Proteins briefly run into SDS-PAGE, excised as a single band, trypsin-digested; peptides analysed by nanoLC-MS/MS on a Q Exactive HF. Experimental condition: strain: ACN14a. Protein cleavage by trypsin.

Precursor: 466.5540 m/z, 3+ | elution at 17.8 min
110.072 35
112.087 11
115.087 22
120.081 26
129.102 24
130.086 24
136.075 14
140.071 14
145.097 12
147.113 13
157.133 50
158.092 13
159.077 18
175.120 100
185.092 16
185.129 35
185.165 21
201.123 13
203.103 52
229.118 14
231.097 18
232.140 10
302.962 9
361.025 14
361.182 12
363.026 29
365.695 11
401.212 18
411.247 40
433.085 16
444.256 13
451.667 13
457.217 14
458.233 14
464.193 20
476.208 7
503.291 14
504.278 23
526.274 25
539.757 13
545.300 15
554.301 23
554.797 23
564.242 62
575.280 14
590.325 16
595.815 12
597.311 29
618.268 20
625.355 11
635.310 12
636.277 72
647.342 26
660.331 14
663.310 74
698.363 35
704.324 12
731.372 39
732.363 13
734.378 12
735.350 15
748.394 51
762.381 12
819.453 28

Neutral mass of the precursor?
Using (m/z − 1.00728) × 3, the mass is 1396.640 Da.

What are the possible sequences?
1) YRDEVVATC(+57.02)ER | 99%

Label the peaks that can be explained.
175.120 -> y1 | 464.193 -> y3 | 636.277 -> y5 | 735.350 -> y6 | 564.242 -> b4 | 663.310 -> b5 | 762.381 -> b6 | 158.092 -> y1-17 | 618.268 -> y5-18 | 112.087 -> R-17 immonium | 136.075 -> Y immonium